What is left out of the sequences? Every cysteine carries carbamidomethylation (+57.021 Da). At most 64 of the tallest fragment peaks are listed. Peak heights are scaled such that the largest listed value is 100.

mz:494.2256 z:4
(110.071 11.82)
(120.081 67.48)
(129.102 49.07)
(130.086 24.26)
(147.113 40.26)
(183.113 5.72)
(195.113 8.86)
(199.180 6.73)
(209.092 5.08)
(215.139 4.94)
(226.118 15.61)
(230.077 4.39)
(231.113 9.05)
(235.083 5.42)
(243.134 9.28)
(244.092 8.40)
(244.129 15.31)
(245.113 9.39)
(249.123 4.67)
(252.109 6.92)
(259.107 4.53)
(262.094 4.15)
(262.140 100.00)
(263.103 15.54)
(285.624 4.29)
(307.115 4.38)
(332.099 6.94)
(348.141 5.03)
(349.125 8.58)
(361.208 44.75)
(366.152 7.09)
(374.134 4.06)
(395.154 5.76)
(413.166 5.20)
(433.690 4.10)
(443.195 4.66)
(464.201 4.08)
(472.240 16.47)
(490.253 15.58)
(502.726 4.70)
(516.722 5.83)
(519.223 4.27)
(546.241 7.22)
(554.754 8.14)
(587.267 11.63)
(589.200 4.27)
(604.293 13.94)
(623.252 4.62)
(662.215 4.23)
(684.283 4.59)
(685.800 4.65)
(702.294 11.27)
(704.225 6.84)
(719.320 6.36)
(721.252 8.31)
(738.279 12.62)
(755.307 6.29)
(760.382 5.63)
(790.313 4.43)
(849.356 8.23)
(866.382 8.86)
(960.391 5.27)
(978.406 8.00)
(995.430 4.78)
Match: NNHQEDKIEFDNEVDK [0.99]
Mods: none; Molecular formula: C82H124N24O33; Mass error: -1.5 ppm; Matched intensity: 77%; Backbone bonds with an ion: 12 of 15; Source protein: Receptor-type tyrosine-protein phosphatase C (PTPRC, P08575); Protein positions: 1239-1254; Residues the ladder does not order: N1-H3, Q4-E5
Ions assigned: 110.071 (immonium H); 120.081 (immonium F); 129.102 (y1-H2O); 130.086 (y1-NH3); 147.113 (y1); 215.139 (int. IE-CO); 230.077 (int. DN); 243.134 (int. IE); 244.092 (int. NE); 244.129 (y2-H2O); 245.113 (y2-NH3); 252.109 (int. NH); 262.140 (y2); 263.103 (int. FD); 348.141 (b3-H2O); 349.125 (b3-NH3); 361.208 (y3); 366.152 (b3); 433.690 (b7^2); 472.240 (y4-H2O); 490.253 (y4); 546.241 (b9-NH3^2); 554.754 (b9^2); 587.267 (y5-NH3); 604.293 (y5); 623.252 (b5); 685.800 (b11^2); 702.294 (y6-NH3); 719.320 (y6); 721.252 (b6-NH3); 738.279 (b6); 866.382 (b7); 978.406 (y8-NH3); 995.430 (y8)

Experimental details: Sample source (organism): Homo sapiens. Recorded for this sample: clinical group: histologically normal; time: adult; material: B cells; extract: basic reversed-phase peptide fractionation; method: basic reversed-phase fractionation, LTQ Orbitrap Elite; fraction: 11. The peptides come from proteins digested with trypsin. Fragmentation = HCD.